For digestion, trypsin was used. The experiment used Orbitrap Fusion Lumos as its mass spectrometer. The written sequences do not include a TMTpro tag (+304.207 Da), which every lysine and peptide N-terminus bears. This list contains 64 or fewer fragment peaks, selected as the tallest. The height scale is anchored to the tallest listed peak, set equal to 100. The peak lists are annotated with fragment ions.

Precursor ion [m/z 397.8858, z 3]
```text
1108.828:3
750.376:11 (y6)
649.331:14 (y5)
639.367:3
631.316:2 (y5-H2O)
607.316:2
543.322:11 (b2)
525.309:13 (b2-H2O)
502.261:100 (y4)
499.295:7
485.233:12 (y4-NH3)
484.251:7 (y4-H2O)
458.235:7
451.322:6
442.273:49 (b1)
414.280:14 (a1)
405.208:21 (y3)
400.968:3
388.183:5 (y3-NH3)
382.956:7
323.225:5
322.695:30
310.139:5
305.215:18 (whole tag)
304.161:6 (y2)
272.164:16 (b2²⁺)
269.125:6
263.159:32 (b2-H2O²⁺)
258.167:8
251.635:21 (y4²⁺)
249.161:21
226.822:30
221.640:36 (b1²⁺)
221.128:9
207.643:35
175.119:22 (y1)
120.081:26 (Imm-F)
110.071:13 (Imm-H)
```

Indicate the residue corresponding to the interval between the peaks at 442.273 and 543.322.
The residue mass of threonine (T) is 101.048, which matches the gap of 101.049.

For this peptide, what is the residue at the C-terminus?
Arginine, written R.

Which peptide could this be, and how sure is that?
HTFPTER, firm, 99%

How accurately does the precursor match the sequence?
The computed m/z is 397.8862; the error is therefore -1.1 ppm.

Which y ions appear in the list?
y1, y2, y3, y4, y5 and y6.

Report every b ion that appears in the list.
b1 and b2.

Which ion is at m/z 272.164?
Ion: b2²⁺. m/z: 272.164. Corresponds to the first 2 residues (HT), charge 2+.